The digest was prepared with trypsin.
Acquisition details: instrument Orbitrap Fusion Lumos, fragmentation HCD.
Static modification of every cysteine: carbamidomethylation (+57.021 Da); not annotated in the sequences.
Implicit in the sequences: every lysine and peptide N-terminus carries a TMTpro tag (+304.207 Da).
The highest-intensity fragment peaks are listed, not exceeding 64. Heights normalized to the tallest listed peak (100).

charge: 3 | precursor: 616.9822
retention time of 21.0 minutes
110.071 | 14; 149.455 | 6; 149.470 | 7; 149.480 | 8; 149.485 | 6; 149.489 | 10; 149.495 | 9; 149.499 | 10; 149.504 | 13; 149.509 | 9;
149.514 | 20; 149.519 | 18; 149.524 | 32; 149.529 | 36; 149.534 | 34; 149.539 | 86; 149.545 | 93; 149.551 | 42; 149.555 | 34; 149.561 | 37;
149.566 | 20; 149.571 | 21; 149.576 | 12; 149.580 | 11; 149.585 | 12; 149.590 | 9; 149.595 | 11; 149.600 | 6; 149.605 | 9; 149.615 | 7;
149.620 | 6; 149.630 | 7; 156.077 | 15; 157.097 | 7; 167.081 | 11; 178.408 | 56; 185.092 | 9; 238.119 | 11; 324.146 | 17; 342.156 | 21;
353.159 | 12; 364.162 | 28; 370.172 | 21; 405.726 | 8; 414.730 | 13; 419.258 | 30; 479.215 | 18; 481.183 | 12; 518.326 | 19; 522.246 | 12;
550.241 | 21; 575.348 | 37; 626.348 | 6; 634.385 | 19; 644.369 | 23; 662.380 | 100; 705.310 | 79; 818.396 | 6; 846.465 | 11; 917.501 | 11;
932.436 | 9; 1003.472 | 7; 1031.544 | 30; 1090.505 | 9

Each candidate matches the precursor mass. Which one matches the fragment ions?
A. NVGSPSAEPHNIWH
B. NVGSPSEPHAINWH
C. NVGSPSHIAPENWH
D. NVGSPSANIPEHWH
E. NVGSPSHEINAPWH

D
b and y ions matched to peaks: 11 for A, 9 for B, 9 for C, 16 for D and 9 for E.

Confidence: 99%
Peak labels: Imm-H (110.071), y1 (156.077), y2-18 (324.146), y2 (342.156), y5^2 (353.159), int(PEH) (364.162), int(PSAN) (370.172), b1 (419.258), y3 (479.215), b2 (518.326), int(PEHW) (550.241), b3 (575.348), a4 (634.385), b4-18 (644.369), b4 (662.380), y5 (705.310), y6 (818.396), b6 (846.465), b7 (917.501), y7 (932.436), y8 (1003.472), b8 (1031.544), y9 (1090.505)